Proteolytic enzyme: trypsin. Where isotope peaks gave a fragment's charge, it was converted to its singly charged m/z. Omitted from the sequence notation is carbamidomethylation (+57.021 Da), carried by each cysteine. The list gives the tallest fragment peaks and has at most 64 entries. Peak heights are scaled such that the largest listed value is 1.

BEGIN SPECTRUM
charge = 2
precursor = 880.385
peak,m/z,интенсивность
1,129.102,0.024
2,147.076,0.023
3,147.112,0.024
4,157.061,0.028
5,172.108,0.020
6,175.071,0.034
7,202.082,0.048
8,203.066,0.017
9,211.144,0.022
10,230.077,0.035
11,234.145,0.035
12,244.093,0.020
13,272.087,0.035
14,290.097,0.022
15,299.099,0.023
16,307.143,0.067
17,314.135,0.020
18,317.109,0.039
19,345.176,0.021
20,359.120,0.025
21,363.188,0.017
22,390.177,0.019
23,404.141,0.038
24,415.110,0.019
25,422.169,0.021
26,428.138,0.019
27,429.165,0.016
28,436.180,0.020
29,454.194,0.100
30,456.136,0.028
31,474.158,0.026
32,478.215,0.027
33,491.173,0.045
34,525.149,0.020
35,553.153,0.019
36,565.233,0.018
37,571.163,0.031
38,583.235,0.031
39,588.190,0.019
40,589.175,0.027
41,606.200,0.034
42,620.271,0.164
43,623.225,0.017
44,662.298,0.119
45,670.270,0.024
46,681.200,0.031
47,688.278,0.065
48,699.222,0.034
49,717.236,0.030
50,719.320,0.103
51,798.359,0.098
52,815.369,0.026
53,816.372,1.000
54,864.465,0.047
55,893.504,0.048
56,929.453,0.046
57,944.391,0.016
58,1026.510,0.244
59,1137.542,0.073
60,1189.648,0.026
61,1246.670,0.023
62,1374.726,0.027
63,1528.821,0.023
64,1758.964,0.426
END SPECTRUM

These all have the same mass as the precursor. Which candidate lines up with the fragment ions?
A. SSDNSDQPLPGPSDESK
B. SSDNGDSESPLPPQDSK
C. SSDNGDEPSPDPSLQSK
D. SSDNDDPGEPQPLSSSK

Answer: A (SSDNSDQPLPGPSDESK). Totals of matched b and y ions: 15 for A, 5 for B, 5 for C and 5 for D.

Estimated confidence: 0.99
Peak identities: 129.10: y1-H2O | 147.08: a2 | 147.11: y1 | 157.06: b2-H2O | 175.07: b2 | 202.08: internal NS | 203.07: internal SD | 211.14: internal PL | 230.08: internal DN | 234.15: y2 | 244.09: internal DQ | 272.09: b3-H2O | 290.10: b3 | 299.10: internal SDN-H2O | 317.11: internal SDN | 345.18: y3-H2O | 363.19: y3 | 404.14: b4 | 429.17: internal PSDE | 454.19: internal PGPSD | 478.22: y4 | 491.17: b5 | 583.24: internal PGPSDE | 588.19: b6-H2O | 589.18: b6-NH3 | 606.20: b6 | 662.30: y6 | 717.24: b7-NH3 | 719.32: y7 | 798.36: y8-H2O | 816.37: y8 | 929.45: y9 | 944.39: b9 | 1026.51: y10 | 1137.54: y11-NH3